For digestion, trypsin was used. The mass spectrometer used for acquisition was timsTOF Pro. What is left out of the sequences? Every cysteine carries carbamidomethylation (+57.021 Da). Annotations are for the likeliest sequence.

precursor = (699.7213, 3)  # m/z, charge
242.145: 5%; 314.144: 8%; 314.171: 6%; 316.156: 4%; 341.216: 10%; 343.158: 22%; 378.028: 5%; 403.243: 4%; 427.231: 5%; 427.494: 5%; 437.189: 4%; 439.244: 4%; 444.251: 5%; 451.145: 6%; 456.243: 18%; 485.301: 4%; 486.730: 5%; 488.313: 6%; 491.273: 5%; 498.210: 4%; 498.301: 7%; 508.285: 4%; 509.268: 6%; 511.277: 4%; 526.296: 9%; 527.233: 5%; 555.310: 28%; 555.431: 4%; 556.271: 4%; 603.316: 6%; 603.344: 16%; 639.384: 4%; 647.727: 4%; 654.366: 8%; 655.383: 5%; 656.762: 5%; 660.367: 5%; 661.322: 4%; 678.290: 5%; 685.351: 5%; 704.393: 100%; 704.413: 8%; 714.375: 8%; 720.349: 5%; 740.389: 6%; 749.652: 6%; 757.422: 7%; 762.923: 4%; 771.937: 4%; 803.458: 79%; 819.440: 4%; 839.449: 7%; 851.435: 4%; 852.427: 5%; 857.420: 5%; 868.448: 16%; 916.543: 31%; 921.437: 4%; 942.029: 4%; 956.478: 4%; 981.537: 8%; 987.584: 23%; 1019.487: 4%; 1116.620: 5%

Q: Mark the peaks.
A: 488.31 [y4]; 603.34 [y5 +D]; 704.39 [y6 +T]; 803.46 [y7 +V]; 916.54 [y8 +I]; 987.58 [y9 +A]; 1116.62 [y10 +E]; 942.03 [y17++]; 343.16 [b3 +DVQ]; 456.24 [b4 +I]; 555.31 [b5 +V]; 740.39 [b7 +QG]; 868.45 [b8 +Q]; 981.54 [b9 +I]; 762.92 [y14-H2O++]; 314.14 [internal-QGQ]; 314.17 [internal-IEA]; 341.22 [internal-VQI]; 427.23 [internal-QGQI]

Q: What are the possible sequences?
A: {"DVQIVQGQIEAIVTDLISR": "99%"}

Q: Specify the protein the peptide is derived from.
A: Vigilin (hdlbpa, A0A6P6PEI4, Carassius auratus), residues 418 to 436 (shared; other genes: 8).